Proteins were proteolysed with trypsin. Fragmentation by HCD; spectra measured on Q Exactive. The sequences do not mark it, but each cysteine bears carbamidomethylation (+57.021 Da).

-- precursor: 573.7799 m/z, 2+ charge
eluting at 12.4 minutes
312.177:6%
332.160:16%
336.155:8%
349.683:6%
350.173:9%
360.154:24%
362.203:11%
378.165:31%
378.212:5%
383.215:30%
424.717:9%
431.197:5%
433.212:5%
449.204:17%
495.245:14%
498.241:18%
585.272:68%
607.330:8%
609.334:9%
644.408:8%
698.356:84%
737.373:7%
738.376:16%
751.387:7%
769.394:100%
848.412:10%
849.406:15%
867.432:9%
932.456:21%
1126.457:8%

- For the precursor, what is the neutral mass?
  1145.545 Da, obtained as 2 × (m/z − 1.00728).

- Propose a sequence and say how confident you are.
  [Acetyl]-ATYALSDAHR, probability 99%

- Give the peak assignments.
  312.177 y2 | 336.155 int(TYA) | 349.683 y6^2 | 350.173 a3 | 360.154 b3-H2O | 378.165 b3 | 383.215 y3 | 449.204 b4 | 498.241 y4 | 585.272 y5 | 698.356 y6 | 751.387 y7-H2O | 769.394 y7 | 932.456 y8

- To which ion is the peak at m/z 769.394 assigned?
  m/z 769.394 is assigned as y7, that is, the last 7 residues (ALSDAHR), charge 1+.

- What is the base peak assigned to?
  Assignment for m/z 769.394: y7, i.e. the last 7 residues (ALSDAHR), charge 1+.

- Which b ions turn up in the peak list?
  b3 and b4.